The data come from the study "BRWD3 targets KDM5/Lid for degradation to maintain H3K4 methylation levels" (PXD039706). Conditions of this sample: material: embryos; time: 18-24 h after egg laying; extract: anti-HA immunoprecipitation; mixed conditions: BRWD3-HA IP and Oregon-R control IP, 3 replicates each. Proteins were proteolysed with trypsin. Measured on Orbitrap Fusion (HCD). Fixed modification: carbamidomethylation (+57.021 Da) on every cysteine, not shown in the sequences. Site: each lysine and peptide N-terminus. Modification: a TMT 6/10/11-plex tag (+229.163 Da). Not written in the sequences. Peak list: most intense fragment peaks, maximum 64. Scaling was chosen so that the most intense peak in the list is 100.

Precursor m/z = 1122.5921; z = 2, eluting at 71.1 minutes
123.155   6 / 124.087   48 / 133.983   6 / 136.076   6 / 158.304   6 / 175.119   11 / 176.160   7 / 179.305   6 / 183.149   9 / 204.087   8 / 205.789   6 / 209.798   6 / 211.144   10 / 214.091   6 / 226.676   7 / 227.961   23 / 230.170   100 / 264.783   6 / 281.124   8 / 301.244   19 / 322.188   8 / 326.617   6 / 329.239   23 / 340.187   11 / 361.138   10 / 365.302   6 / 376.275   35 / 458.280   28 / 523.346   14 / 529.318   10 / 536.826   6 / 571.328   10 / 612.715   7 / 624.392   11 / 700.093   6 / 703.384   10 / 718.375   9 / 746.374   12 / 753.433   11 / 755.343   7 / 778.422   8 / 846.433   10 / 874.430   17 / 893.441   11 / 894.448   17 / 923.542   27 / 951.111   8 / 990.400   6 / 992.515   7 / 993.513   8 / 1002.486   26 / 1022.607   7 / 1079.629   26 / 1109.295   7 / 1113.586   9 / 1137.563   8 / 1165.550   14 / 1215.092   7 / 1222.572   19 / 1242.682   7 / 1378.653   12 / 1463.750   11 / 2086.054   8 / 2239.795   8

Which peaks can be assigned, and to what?
230.17 -> whole tag | 376.28 -> y1 | 458.28 -> b2 | 923.54 -> y6 | 1079.63 -> y8 | 1002.49 -> b7 | 329.24 -> b1 | 301.24 -> a1 | 1222.57 -> b9 | 874.43 -> b6 | 1165.55 -> b8 | 523.35 -> y2 | 1378.65 -> b11 | 746.37 -> b5 | 624.39 -> y3 | 753.43 -> y4 | 846.43 -> a6 | 529.32 -> b3 | 718.38 -> a5 | 1113.59 -> precursor-H2O^2 | 1137.56 -> a8 | 1242.68 -> y9 | 1022.61 -> y7 | 136.08 -> immonium Y

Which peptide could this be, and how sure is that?
VEAGCQQYGVGLETFK
Est. probability: 99%

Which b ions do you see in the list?
b1, b2, b3, b5, b6, b7, b8, b9 and b11.

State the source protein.
Large ribosomal subunit protein bL20m (mRpL20, Q9VU36), residues 72 to 87.